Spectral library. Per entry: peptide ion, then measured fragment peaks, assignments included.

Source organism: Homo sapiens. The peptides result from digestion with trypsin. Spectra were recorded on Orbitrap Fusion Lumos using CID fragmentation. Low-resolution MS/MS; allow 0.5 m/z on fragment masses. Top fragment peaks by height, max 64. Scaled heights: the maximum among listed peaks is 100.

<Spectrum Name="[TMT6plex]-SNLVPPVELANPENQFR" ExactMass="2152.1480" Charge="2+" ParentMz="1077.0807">
<mz_values>317.20 431.29 516.35 544.38 564.40 615.47 643.46 673.39 675.45 691.18 755.96 771.37 786.39 790.45 804.38 852.01 884.49 901.57 904.51 909.13 917.47 927.01 955.33 960.29 964.27 975.53 1032.78 1034.43 1036.09 1041.64 1042.37 1043.25 1044.96 1055.80 1059.24 1060.13 1068.47 1088.61 1164.75 1217.64 1236.83 1237.72 1249.75 1274.73 1276.62 1285.16 1285.81 1327.65 1349.94 1363.87 1384.74 1413.78 1432.81 1492.83 1493.80 1510.83 1511.82 1547.76 1589.92 1609.88 1722.78 1979.10 1995.59 1998.34</mz_values>
<intensity_values>1 6 12 20 2 4 40 3 2 4 4 2 2 3 16 8 3 2 2 2 19 3 2 1 8 2 2 2 2 3 2 2 6 3 3 2 2 2 1 4 62 3 3 2 1 3 2 2 3 4 3 5 4 2 5 100 11 4 2 6 2 2 5 5</intensity_values>
<annotation>"" "b2" "a3" "b3" "y4" "a4" "b4" "" "" "" "y13(2+)" "" "" "y6" "" "" "" "" "y7" "" "" "" "" "" "" "" "" "" "" "" "" "" "" "" "" "" "" "y9" "" "y10" "" "" "b10" "" "" "" "" "" "" "b11" "" "y12" "a12" "y13-H2O" "y13-NH3" "y13" "y13 iso1" "" "b13" "y14" "" "b16" "" ""</annotation>
</Spectrum>
Assignment confidence: very high, 99%

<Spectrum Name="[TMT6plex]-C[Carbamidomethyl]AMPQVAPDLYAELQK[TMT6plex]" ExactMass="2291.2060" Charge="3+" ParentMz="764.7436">
<mz_values>376.30 377.26 409.19 417.25 458.95 473.41 487.39 494.52 504.37 505.36 533.68 592.33 593.30 600.50 614.82 617.42 618.44 653.75 657.09 689.40 690.25 705.64 706.35 728.89 732.57 738.32 738.98 742.16 743.70 746.78 747.49 753.13 756.08 774.47 802.48 817.52 818.53 829.87 837.39 838.76 882.49 894.91 895.57 916.50 917.57 922.32 929.90 930.52 959.71 962.54 980.55 981.61 987.57 988.57 995.57 1001.54 1002.52 1066.60 1090.62 1203.73 1302.79 1305.78 1306.85 1373.87</mz_values>
<intensity_values>73 15 10 20 35 11 11 37 74 23 13 37 14 15 11 46 18 60 45 21 15 10 11 28 9 29 45 12 14 38 27 29 12 14 14 43 26 24 23 58 11 15 58 51 33 12 32 14 16 12 13 12 100 76 11 10 11 11 13 14 19 18 22 23</intensity_values>
<annotation>"y1" "y1 iso1" "" "" "b6(2+)" "" "" "" "y2" "y2 iso1" "" "b3" "b3 iso1" "b9(2+) or y3-NH3" "" "y3" "y3 iso1" "y9(2+)" "b10(2+)" "b4" "" "" "" "" "" "b11(2+) or y11(2+)" "" "" "" "" "" "" "" "" "y12(2+)" "y5" "y5 iso1" "" "" "b13(2+)" "" "b14(2+)" "" "b6 or y14(2+)" "" "" "" "" "" "y6-H2O" "y6" "" "b7" "b7 iso1" "" "" "" "b8-H2O" "" "" "" "y9" "" ""</annotation>
</Spectrum>
Assignment confidence: very high, 99%

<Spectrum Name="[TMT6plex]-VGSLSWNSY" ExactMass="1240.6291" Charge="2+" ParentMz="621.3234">
<mz_values>269.14 270.05 365.14 366.14 376.34 383.16 384.19 421.65 473.35 487.61 490.66 508.32 517.32 522.20 522.83 531.26 552.28 553.25 555.36 559.56 564.44 565.55 569.28 570.31 573.11 586.41 587.46 588.31 590.11 594.75 598.97 600.25 602.50 604.01 606.07 607.06 611.16 612.37 613.03 639.29 640.30 650.74 651.78 656.28 657.31 671.82 673.50 674.51 678.34 679.54 687.52 688.52 689.37 735.44 738.71 744.59 853.71 859.51 860.57 973.64 974.64 1043.63 1060.73 1061.65</mz_values>
<intensity_values>7 2 2 3 3 5 2 2 2 5 3 3 4 9 9 87 4 3 2 2 2 1 3 4 1 8 7 1 2 1 2 1 2 17 1 2 1 2 100 2 2 2 2 5 6 2 7 9 2 2 1 1 1 3 2 2 2 8 18 5 21 1 2 8</intensity_values>
<annotation>"y2" "" "y3-H2O" "y3-NH3" "" "y3" "" "" "" "" "" "" "" "" "" "" "y4-NH3" "" "" "" "" "" "y4" "" "" "b4" "" "" "" "" "" "" "" "" "" "" "" "" "" "" "" "" "" "y5" "" "" "b5" "" "" "" "" "" "" "" "" "" "" "b6" "" "b7" "" "" "" ""</annotation>
</Spectrum>
Assignment confidence: very high, 99%

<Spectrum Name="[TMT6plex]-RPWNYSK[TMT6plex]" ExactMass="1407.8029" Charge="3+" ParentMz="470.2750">
<mz_values>136.03 230.20 284.19 304.02 312.81 314.00 321.27 326.73 343.64 344.27 352.98 361.37 369.44 376.33 378.36 383.77 386.35 392.25 398.22 417.86 427.20 440.29 441.15 442.81 444.12 445.26 450.34 452.19 453.01 455.30 456.34 458.42 459.03 459.98 461.27 463.37 464.49 482.57 486.34 500.32 503.42 512.39 517.36 526.35 590.39 603.36 608.54 617.50 618.69 619.43 625.87 626.51 627.69 637.38 640.10 641.27 642.18 652.44 723.46 740.48 765.48 766.48 783.49 1023.60</mz_values>
<intensity_values>2 12 2 2 22 2 3 7 4 5 3 3 11 27 6 7 4 12 4 2 4 2 4 2 3 3 3 3 4 3 4 5 5 15 3 35 28 3 5 2 2 2 5 29 11 2 2 11 6 2 46 100 79 3 3 4 3 10 5 6 3 16 2 2</intensity_values>
<annotation>"Imm-Y" "" "" "" "" "" "" "" "" "" "" "" "" "y1" "" "" "b1" "b4(2+)" "" "" "" "" "" "" "" "" "" "" "" "" "" "" "" "" "" "y2" "" "" "" "" "" "y6(2+)" "b6(2+)" "" "" "" "" "" "" "" "" "y3" "" "" "" "" "" "b3-NH3" "" "y4" "b4-H2O" "b4-NH3" "b4" "y6"</annotation>
</Spectrum>
Assignment confidence: very high, 99%

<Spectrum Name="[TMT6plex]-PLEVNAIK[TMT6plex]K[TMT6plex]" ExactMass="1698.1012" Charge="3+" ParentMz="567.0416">
<mz_values>230.25 365.20 367.31 376.31 406.71 423.73 426.84 440.25 458.64 459.39 484.22 487.34 494.32 495.08 507.42 514.32 516.15 517.90 522.32 523.20 524.13 526.18 535.58 537.12 538.41 540.20 541.41 544.36 546.14 546.94 548.15 549.19 550.08 550.89 551.98 554.47 555.40 558.40 560.77 561.45 583.86 630.54 633.37 662.43 668.38 669.56 671.63 675.34 687.07 729.57 733.55 735.65 762.64 763.78 769.63 771.26 772.27 773.10 773.78 785.59 799.53 812.58 853.60 973.87</mz_values>
<intensity_values>9 4 7 17 6 7 5 5 5 8 5 8 4 4 9 4 4 4 5 5 3 5 4 8 4 5 7 5 10 4 10 14 5 15 7 8 13 14 18 11 4 12 4 8 4 7 4 5 7 4 4 40 16 6 4 100 61 31 5 4 4 5 4 4</intensity_values>
<annotation>"" "" "" "y1" "" "" "" "b2" "" "y4(2+)" "" "" "" "" "" "" "" "" "" "" "" "" "" "" "" "" "a3" "" "" "" "" "" "" "" "" "" "" "" "" "p-H2O(3+)" "" "y7(2+)" "" "b8(2+)" "b4" "" "" "" "y8(2+)" "" "y2" "" "" "" "" "" "" "" "" "" "" "" "b6" ""</annotation>
</Spectrum>
Assignment confidence: very high, 99%

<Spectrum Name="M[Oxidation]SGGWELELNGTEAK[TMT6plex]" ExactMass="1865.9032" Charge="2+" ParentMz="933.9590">
<mz_values>376.33 447.31 507.32 517.26 535.29 576.41 600.30 646.25 664.24 677.45 708.84 713.40 716.47 734.47 741.36 749.42 759.46 777.37 808.24 816.97 830.57 831.54 842.54 847.53 848.58 870.40 878.38 888.42 893.23 902.04 903.42 906.47 907.41 912.05 913.70 916.31 922.22 925.13 944.58 955.53 961.64 1001.52 1019.52 1072.60 1073.64 1090.70 1115.61 1116.54 1133.55 1186.66 1190.52 1203.76 1291.62 1314.81 1315.79 1332.78 1403.60 1420.70 1427.68 1473.76 1474.69 1491.70 1518.81 1575.93</mz_values>
<intensity_values>27 30 6 6 9 27 8 10 13 22 18 11 7 81 6 6 18 26 5 6 7 9 9 5 100 5 8 17 19 54 11 37 7 12 5 36 6 22 6 8 86 13 38 10 7 97 6 9 30 8 11 58 8 8 6 47 7 11 5 8 6 23 5 5</intensity_values>
<annotation>"y1" "y2" "a5" "b5-H2O" "b5" "y3" "" "b6-H2O" "b6" "y4" "" "" "y5-H2O" "y5" "" "a7" "b7-H2O" "b7" "" "y13(2+)" "y6-H2O" "y6-NH3" "" "" "y6" "" "a8" "b8-H2O" "" "" "" "b8" "b8 iso1" "" "" "" "" "p-H2O(2+)" "y7-NH3" "" "y7" "b9-H2O" "b9" "y8-H2O" "" "y8" "b10-H2O" "b10-NH3" "b10" "y9-NH3" "b11" "y9" "b12" "y10-H2O" "" "y10" "b13-NH3" "b13" "" "b14-H2O" "" "b14" "y11" "y12"</annotation>
</Spectrum>
Assignment confidence: very high, 99%